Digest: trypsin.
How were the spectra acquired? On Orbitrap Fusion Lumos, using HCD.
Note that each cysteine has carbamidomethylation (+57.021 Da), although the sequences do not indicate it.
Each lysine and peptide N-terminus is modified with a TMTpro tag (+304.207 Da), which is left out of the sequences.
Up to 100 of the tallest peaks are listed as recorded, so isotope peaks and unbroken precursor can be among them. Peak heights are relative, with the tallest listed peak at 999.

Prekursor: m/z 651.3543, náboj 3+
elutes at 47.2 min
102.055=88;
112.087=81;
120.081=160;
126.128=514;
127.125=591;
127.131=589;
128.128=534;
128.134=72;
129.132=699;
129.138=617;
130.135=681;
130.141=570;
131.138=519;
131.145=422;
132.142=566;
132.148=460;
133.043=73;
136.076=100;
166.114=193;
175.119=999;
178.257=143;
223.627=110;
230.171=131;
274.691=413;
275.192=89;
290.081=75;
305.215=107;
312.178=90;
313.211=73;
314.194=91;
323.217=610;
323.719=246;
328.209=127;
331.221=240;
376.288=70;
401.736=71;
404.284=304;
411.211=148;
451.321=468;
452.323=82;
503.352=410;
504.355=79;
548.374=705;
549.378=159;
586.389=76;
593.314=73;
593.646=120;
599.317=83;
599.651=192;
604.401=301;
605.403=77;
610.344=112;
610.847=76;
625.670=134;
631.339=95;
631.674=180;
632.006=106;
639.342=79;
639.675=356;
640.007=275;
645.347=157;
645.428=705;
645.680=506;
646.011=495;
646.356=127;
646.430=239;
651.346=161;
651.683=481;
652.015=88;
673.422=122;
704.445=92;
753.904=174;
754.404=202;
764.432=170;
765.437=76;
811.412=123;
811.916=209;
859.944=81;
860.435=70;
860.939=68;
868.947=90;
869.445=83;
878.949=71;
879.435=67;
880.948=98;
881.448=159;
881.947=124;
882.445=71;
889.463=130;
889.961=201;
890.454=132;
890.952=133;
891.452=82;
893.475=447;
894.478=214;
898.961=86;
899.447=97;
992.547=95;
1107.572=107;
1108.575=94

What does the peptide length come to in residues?
Peptide length = 13 residues.

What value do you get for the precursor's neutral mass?
1951.041 Da, which is the difference m/z − 1.00728 multiplied by 3.

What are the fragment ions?
mz,ion
112.09,R-NH3 immonium
120.08,F immonium
126.13,reporter ion
127.13,reporter ion
127.13,reporter ion
128.13,reporter ion
128.13,reporter ion
129.13,reporter ion
129.14,reporter ion
130.14,reporter ion
130.14,reporter ion
131.14,reporter ion
131.15,reporter ion
132.14,reporter ion
132.15,reporter ion
136.08,Y immonium
166.11,y_2++
175.12,y_1+
223.63,y_3++
305.22,intact tag
313.21,y_2-H2O+
314.19,y_2-NH3+
331.22,y_2+
610.34,b_7++
610.85,b_7++ isotope
645.35,precursor-H2O+++
645.68,precursor-NH3+++
646.01,precursor-NH3+++ isotope
651.35,precursor+++
704.45,b_3-NH3+
753.90,b_10++
754.40,b_10++ isotope
811.41,b_11++
811.92,b_11++ isotope
880.95,b_12-NH3++
881.45,b_12-NH3++ isotope
881.95,b_12-NH3++ 2nd isotope
882.45,b_12-NH3++ 3rd isotope
889.46,b_12++
889.96,b_12++ isotope

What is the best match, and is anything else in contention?
#1 RLFYSTFATDDRR (confidence 0.90)
Probable second peptide in the scan: VVTCEVDAEPPK, charge 3, m/z 651.36; its peaks: y_1+ 451.32, b_2+ 503.35, y_2+ 548.37, b_3+ 604.40, y_3+ 645.43, b_4+ 764.43, b_5+ 893.48, b_6+ 992.55, b_7+ 1107.57